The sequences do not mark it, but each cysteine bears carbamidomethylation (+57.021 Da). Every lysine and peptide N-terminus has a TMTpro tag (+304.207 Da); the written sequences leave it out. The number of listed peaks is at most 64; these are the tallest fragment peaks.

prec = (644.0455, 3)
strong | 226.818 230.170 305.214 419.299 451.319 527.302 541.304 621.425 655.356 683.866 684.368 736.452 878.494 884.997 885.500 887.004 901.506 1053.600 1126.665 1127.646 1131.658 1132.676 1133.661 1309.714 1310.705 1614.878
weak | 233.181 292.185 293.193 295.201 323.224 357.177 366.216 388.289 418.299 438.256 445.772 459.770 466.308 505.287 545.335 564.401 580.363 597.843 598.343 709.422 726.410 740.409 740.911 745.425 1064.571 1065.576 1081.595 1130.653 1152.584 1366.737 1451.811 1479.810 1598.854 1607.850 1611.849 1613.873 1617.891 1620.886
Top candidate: RTPTGTYIDGIK (confident)
Precursor mass error: -1.8 ppm
Explained intensity: 42%
From protein: Uncharacterized protein (Bd2436, Q6MKF8)
Precursor neutral mass: 1929.115 Da
Residues whose order the peaks leave open: R1-T6
Fragment annotation: intact tag = 305.214; internal-TPTG = 357.177; y1 = 451.319; b6^2 = 459.770; b7^2 = 541.304; b2-NH3 = 545.335; y2 = 564.401; b8^2 = 597.843; b8^2 M+1 = 598.343; y3 = 621.425; b9^2 = 655.356; b10^2 = 683.866; b10^2 M+1 = 684.368; y11-H2O^2 = 726.410; y4 = 736.452; b11^2 = 740.409; b6-NH3 = 901.506; a7 = 1053.600; b7-NH3 = 1064.571; b7-NH3 M+1 = 1065.576; b7 = 1081.595; b9 = 1309.714; b10 = 1366.737; y11-H2O = 1451.811; b11 = 1479.810

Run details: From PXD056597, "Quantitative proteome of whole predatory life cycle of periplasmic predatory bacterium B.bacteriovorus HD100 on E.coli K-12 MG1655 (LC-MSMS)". Organism: Bdellovibrio bacteriovorus HD100. Recorded for this sample: strain: HD100 and K-12 MG1655; material: cell pellet; genotype: wild type; medium: Ca/HEPES buffer. For digestion, trypsin was used. The mass spectrometer used for acquisition was Orbitrap Fusion Lumos.